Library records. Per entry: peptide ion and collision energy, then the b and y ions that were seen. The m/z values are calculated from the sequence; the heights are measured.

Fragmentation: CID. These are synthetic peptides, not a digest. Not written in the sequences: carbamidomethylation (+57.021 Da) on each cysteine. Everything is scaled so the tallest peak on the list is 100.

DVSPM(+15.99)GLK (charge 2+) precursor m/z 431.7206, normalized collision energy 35
147.113	1	y1
215.103	34	b2
260.197	1	y2
281.157	1	y5^2
302.135	9	b3
317.218	1	y3
324.673	7	y6^2
374.207	1	y7^2
399.187	1	b4
464.254	1	y4
546.223	1	b5
561.307	18	y5
603.244	1	b6
648.339	100	y6
716.328	2	b7
747.407	1	y7

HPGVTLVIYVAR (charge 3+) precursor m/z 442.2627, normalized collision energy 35
173.116	2	y3^2
175.119	6	y1
196.108	1	b4^2
235.119	3	b2
246.156	19	y2
254.648	15	y4^2
292.140	2	b3
303.174	5	b6^2
311.190	69	y5^2
345.224	38	y3
352.708	69	b7^2
360.724	23	y6^2
391.209	3	b4
409.250	74	b8^2
417.266	6	y7^2
490.782	46	b9^2
492.257	8	b5
508.288	100	y4
517.324	1	y9^2
540.316	24	b10^2
545.835	5	y10^2
575.835	14	b11^2
594.361	2	y11^2
605.341	36	b6
621.372	44	y5
704.409	61	b7
720.440	3	y6
817.493	14	b8
833.524	1	y7
980.556	1	b9

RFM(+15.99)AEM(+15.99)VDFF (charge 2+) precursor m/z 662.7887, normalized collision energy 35
304.177	1	b2
313.155	10	y2
326.150	2	b5^2
399.667	3	b6^2
428.182	3	y3
449.202	3	b7^2
451.212	3	b3
506.715	20	b8^2
522.249	3	b4
527.250	3	y4
580.249	100	b9^2
651.292	4	b5
674.285	1	y5
798.327	10	b6
803.328	1	y6
874.365	1	y7
897.396	15	b7
1012.423	26	b8
1021.401	1	y8
1159.491	7	b9